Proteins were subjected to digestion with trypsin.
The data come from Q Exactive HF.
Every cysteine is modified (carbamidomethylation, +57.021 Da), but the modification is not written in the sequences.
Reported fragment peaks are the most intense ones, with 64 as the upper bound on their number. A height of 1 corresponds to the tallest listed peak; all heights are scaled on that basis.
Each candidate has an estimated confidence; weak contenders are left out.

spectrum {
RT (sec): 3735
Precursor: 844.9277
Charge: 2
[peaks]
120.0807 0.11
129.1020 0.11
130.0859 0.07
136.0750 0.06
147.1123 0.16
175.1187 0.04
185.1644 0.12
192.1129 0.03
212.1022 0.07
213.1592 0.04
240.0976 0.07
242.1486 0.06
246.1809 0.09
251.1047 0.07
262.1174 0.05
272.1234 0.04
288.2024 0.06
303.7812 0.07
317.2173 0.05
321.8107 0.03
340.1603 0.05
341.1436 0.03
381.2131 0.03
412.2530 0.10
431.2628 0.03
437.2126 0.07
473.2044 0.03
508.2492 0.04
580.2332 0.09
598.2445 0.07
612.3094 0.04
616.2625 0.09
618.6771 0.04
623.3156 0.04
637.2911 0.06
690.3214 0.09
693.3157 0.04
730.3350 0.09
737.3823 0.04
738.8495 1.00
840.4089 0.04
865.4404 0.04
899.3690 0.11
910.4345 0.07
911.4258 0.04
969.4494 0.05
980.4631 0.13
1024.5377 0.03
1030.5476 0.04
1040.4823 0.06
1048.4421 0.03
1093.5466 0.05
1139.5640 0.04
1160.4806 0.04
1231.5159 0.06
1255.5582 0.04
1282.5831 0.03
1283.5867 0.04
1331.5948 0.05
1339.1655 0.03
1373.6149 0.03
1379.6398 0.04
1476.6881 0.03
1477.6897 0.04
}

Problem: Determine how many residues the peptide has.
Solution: 15 residues.

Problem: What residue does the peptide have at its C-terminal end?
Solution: The residue is lysine (K).

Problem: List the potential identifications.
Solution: IVPPNQAEMMFNAVK 99%

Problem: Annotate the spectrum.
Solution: {"120.08": "immonium F", "129.10": "y1-H2O", "130.09": "y1-NH3", "147.11": "y1", "185.16": "a2", "212.10": "PN internal", "213.16": "b2", "246.18": "y2", "262.12": "FN internal", "317.22": "y3", "340.16": "PNQ internal", "431.26": "y4", "437.21": "PPNQ internal", "508.25": "PPNQA internal", "637.29": "PPNQAE internal", "690.32": "y12²⁺", "730.34": "y13-NH3²⁺", "738.85": "y13²⁺", "840.41": "y7", "969.45": "y8", "1040.48": "y9", "1282.58": "y11", "1283.59": "y11 iso1", "1379.64": "y12", "1476.69": "y13", "1477.69": "y13 iso1"}

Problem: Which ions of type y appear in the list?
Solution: y1, y2, y3, y4, y7, y8, y9, y11, y12 and y13.

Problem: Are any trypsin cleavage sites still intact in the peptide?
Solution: None.